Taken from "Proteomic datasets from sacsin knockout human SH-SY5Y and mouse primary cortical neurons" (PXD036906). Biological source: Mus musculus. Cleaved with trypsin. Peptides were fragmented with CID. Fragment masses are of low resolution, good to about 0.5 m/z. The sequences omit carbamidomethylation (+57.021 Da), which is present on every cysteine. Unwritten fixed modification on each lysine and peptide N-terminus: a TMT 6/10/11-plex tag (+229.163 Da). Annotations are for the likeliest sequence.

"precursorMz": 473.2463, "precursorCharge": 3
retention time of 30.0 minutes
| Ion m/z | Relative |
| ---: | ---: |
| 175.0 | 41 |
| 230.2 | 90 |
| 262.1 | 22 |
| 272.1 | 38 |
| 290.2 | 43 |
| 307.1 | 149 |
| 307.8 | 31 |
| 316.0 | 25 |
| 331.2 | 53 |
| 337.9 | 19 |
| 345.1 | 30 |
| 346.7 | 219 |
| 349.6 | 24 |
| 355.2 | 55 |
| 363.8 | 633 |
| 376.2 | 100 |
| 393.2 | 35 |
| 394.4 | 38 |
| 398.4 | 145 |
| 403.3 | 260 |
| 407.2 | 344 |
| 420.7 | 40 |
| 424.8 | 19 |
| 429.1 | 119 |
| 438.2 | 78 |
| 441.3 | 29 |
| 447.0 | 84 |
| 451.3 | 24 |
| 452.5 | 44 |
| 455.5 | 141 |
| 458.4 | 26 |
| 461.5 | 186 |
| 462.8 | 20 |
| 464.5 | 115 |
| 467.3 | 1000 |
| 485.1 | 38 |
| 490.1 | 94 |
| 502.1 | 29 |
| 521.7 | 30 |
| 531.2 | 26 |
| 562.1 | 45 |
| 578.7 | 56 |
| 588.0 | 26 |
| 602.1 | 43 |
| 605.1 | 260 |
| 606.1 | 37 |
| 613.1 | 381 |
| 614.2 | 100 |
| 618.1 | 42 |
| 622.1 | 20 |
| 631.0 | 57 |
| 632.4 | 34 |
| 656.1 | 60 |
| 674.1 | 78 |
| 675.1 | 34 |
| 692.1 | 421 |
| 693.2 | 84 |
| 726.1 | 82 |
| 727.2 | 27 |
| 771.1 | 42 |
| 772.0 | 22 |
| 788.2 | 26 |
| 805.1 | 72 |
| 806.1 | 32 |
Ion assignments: 175.0 = y(1), 262.1 = y(2), 307.1 = b(4) 2+, 331.2 = b(1), 346.7 = y(6) 2+, 363.8 = b(5) 2+, 376.2 = y(3), 403.3 = y(7) 2+, 407.2 = b(6) 2+, 455.5 = b(7)-H2O 2+, 464.5 = b(7) 2+, 485.1 = b(3), 490.1 = y(4), 605.1 = y(5), 606.1 = y(5) M+1, 613.1 = b(4), 614.2 = b(4) M+1, 692.1 = y(6), 693.2 = y(6) M+1, 726.1 = b(5), 727.2 = b(5) M+1, 805.1 = y(7), 806.1 = y(7) M+1
Rank 1: TPGQLSDNNSR (secure, 99%)
Molecular formula: C54[13C]4H97N18[15N]O22; Theoretical neutral mass: 1416.7160 Da; Share of listed intensity explained: 56%; Backbone bonds with an ion: 9 of 10; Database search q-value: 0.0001; Protein: Vacuolar protein sorting-associated protein 26B (Vps26b, Q8C0E2); Residues: 325-335